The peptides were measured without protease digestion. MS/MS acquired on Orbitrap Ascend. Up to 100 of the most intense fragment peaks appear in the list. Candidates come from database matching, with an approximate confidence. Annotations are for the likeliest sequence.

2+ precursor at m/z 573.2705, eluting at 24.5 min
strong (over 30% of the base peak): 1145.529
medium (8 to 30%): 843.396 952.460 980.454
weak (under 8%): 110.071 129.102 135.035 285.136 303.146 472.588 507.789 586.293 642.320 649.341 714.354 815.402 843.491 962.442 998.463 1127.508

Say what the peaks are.
303.146 -> y2 +HF, 586.293 -> b5, 714.354 -> b6 +Q, 843.396 -> b7 +E, 980.454 -> b8 +H, 285.136 -> b5-NH3++, 962.442 -> b8-H2O, 815.402 -> a7, 952.460 -> a8, 1145.529 -> p, 110.071 -> Imm-H

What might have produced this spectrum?
RVNSEQEHF, secure

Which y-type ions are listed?
y2.

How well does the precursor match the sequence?
The m/z calculates to 573.2703, so the error is +0.3 ppm.

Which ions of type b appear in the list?
b5, b6, b7 and b8.

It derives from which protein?
Alpha-adducin (ADD1, P35611), residues 172 to 180.